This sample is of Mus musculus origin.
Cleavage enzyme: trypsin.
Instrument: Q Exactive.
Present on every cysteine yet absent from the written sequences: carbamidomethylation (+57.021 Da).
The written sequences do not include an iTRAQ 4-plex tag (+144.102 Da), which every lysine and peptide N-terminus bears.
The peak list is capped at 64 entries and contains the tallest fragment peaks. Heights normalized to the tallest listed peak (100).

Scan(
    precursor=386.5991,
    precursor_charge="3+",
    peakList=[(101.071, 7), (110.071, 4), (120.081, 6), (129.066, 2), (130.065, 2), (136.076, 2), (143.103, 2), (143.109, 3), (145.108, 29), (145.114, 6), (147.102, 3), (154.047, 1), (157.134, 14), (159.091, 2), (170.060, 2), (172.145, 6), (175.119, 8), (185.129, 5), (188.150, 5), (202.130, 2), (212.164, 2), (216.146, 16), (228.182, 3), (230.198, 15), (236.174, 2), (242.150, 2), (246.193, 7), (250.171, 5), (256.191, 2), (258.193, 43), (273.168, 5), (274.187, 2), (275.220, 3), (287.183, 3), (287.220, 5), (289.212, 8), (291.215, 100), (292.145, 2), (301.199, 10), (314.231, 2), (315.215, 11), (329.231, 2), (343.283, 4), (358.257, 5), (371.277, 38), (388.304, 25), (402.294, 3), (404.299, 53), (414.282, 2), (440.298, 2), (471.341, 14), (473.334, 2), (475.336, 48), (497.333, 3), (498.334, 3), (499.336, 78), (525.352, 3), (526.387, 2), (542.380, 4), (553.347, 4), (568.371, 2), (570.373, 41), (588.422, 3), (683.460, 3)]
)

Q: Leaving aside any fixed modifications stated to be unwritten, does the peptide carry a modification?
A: The answer is no.

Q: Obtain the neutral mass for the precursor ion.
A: The expression (m/z − 1.00728) × 3 evaluates to 1156.775 Da.

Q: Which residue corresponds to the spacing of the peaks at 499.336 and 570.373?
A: Observed 71.037, residue mass 71.037, matched to alanine (A).

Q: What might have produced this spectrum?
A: LIQALALK - very high, 99%

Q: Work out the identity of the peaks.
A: 291.215 is y1, 404.299 is y2, 475.336 is y3, 588.422 is y4, 258.193 is b1, 371.277 is b2, 499.336 is b3, 570.373 is b4, 683.460 is b5, 274.187 is y1-NH3, 553.347 is b4-NH3, 230.198 is a1, 343.283 is a2, 471.341 is a3, 542.380 is a4, 157.134 is internal AL-CO, 185.129 is internal AL, 242.150 is internal IQ, 101.071 is immonium Q, 145.108 is whole tag